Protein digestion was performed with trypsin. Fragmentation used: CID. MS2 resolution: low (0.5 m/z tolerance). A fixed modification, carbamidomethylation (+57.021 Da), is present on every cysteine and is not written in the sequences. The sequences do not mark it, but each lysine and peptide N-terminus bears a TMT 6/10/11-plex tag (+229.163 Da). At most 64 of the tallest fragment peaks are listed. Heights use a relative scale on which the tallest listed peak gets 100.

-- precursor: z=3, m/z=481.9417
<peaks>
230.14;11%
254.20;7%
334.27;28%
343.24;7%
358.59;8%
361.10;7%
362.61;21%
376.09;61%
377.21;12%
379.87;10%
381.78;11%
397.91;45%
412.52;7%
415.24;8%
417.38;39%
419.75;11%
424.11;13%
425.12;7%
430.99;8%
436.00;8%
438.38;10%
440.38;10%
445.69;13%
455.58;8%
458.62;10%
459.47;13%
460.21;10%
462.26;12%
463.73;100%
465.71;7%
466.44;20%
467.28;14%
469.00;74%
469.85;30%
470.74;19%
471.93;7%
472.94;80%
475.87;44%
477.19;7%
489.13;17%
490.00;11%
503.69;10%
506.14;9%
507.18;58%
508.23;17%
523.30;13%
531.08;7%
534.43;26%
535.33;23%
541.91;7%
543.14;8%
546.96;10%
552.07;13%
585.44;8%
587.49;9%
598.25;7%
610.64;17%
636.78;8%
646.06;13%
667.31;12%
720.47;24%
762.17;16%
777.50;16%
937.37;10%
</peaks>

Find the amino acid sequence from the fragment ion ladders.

Precursor: m/z 481.9417; charge: 3+; neutral mass: 1442.803 Da.

y fragments, read from the C-terminus, starting with one water and one proton (19.018):
y1 376.09: +357.07 = K(+229.16)
y2 507.18: +131.09 = M
y3 667.31: +160.13 = C(+57.02)
What is left from the last y ion to MH+: 776.50 = unidentified residues

b ladder from the N-terminus, baseline proton = 1.007:
b1 343.24: +342.23 = L/I with the terminal +229.16
b(n) 720.47: +377.23 = unidentified residues
b(n) 777.50: +57.03 = G
b(n) 937.37: +159.87 = C(+57.02)
From the last b ion to the whole peptide (MH+, less water): 488.43 = a gap that fits K(+229.16) + M (order open)

Combined: L<377.23>GCMK. These steps give only the mass of each gap. I and L are not distinguished.

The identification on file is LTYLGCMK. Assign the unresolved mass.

The gap of 377.23 is TYL, calculated 377.195.
The whole peptide comes to 1442.803 Da, against 1442.803 measured.

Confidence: 95%
Marked peaks: 254.20 = y(2)^2+, 334.27 = y(3)^2+, 343.24 = b(1), 362.61 = y(4)^2+, 376.09 = y(1), 377.21 = y(1) iso1, 469.00 = b(6)^2+, 475.87 = precursor-18^3+, 507.18 = y(2), 508.23 = y(2) iso1, 667.31 = y(3), 720.47 = b(4), 777.50 = b(5), 937.37 = b(6)